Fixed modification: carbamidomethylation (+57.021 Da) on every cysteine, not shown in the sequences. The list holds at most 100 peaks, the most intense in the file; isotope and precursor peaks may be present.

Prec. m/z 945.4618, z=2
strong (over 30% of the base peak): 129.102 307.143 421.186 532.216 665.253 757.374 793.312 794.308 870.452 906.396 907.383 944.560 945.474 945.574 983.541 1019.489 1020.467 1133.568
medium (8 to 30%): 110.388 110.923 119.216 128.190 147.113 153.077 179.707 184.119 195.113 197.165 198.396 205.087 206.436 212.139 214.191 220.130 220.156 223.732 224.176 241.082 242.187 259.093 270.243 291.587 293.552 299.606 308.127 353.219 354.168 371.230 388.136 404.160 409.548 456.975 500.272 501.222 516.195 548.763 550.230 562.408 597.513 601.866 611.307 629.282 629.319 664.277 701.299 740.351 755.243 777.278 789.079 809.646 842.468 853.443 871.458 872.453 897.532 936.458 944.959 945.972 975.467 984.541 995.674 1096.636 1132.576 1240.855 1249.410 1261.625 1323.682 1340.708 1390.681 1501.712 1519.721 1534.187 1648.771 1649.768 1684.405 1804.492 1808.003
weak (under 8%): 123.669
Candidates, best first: {"KLEEEQIILEDQ[Deamidated]NCK": "98%"}
Modifications: deamidation on Q12 | Elemental formula: C79H132N20O31S | Calculated mass: 1888.9088 Da | Explained intensity: 53% | From protein: Myosin-9 (MYH9, P35579) | Protein positions: 975-989 | Species: Homo sapiens | Neutral mass: 1888.909 Da | Residues whose order the peaks leave open: K1-L2
Fragment matches: 147.113 y(1), 307.143 y(2), 421.186 y(3), 550.230 y(4), 665.253 y(5), 907.383 y(7), 1020.467 y(8), 1133.568 y(9), 1261.625 y(10), 242.187 b(2), 371.230 b(3), 500.272 b(4), 629.319 b(5), 757.374 b(6), 870.452 b(7), 983.541 b(8), 1096.636 b(9), 1340.708 b(11), 129.102 y(1)-H2O, 404.160 y(3)-NH3, 532.216 y(4)-H2O, 777.278 y(6)-NH3, 224.176 b(2)-H2O, 353.219 b(3)-H2O, 611.307 b(5)-H2O, 740.351 b(6)-NH3, 853.443 b(7)-NH3, 1323.682 b(11)-NH3, 214.191 a(2), 842.468 a(7), 936.458 precursor-H2O++, 241.082 internal EE-H2O, 259.093 internal EE, 388.136 internal EEE, 501.222 internal LEEE, 516.195 internal EEEQ, 871.458 b(7) iso1, 872.453 b(7) iso2, 984.541 b(8) iso1

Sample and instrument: Sampled organism(s): Homo sapiens. The sample: clinical group: histologically normal; time: adult; material: platelets; extract: SDS-PAGE gel protein fractionation; method: gel fractionation, LTQ Orbitrap Elite; fraction: 02. The digesting enzyme was trypsin. Dissociation method: HCD.